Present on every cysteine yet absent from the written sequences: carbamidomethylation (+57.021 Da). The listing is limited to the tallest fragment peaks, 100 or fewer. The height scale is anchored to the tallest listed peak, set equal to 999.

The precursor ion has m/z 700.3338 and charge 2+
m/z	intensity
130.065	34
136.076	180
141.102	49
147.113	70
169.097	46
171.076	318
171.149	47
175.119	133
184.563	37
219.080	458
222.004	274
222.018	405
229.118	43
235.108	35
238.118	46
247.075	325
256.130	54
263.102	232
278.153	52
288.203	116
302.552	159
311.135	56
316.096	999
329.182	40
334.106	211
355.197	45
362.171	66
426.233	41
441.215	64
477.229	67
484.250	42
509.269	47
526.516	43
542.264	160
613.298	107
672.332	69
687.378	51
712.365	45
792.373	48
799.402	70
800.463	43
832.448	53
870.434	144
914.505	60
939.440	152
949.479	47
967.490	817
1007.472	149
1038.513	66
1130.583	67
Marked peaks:
147.113,y1 +K
278.153,y2 +M
441.215,y3 +Y
542.264,y4 +T
613.298,y5 +A
712.365,y6 +V
799.402,y7 +S
870.434,y8 +A
967.490,y9 +P
484.250,y9 2+
247.075,b2 +DM
334.106,b3 +S
949.479,y9-H2O
316.096,b3-H2O
219.080,a2
141.102,internal PA-CO
169.097,internal PA
238.118,internal PAS-H2O
256.130,internal PAS
329.182,internal ASVA
355.197,internal SVPA
426.233,internal PASVA
136.076,immonium Y
Best hit: DMSVPASVATYMK
Posterior probability: 0.99
Modified residues: none; Molecular formula: C60H98N14O20S2; Calculated mass: 1398.6523 Da; Protein match: Sigma factor sigB regulation protein rsbQ (KK1_029635, A0A151S1E4); Taxon: Cajanus cajan; Stretches of unproven order: D1-M2

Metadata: Sample organism: Cajanus cajan. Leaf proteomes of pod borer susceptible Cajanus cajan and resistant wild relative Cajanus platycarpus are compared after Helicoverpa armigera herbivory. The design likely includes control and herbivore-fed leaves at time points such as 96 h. Conditions of this sample: material: leaf. Proteins were proteolysed with trypsin. What were the spectra measured on? Q Exactive HF.